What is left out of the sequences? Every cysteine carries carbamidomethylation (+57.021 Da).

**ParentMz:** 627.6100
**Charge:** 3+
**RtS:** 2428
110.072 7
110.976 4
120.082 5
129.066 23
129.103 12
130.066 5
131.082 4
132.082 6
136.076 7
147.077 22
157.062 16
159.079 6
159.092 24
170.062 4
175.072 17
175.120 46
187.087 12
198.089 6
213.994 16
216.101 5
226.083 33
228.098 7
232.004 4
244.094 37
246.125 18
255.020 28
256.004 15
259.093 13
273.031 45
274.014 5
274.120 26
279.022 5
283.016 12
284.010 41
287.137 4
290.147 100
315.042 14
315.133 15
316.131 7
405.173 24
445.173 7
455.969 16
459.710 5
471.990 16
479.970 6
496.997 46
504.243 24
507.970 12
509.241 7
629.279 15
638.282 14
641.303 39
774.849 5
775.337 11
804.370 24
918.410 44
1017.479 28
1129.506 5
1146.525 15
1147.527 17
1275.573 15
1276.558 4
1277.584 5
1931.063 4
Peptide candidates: {"SSSASWEEVNYHVDDR": "secure"}
Modified residues: none | Formula: C79H113N23O31 | Matched intensity: 59% | Cleavages seen: 12 of 15 | Taxon: Homo sapiens | Neutral mass: 1879.808 Da | Residues the ladder does not order: S3-A4, S5-W6
Ions assigned:
- 110.072: immonium H
- 136.076: immonium Y
- 147.077: a2
- 157.062: b2-H2O
- 159.092: immonium W
- 175.072: b2
- 175.120: y1
- 244.094: b3-H2O
- 246.125: internal SW-CO
- 259.093: internal EE
- 274.120: internal SW
- 290.147: y2
- 315.133: b4-H2O
- 316.131: internal WE
- 405.173: y3
- 445.173: internal WEE
- 459.710: y7²⁺
- 504.243: y4
- 509.241: y8²⁺
- 629.279: y10-H2O²⁺
- 638.282: y10²⁺
- 641.303: y5
- 774.849: y12²⁺
- 804.370: y6
- 918.410: y7
- 1017.479: y8
- 1129.506: y9-NH3
- 1146.525: y9
- 1147.527: y9 13C
- 1275.573: y10

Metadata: The biological material was derived from Homo sapiens. The spectra were recorded with HCD fragmentation.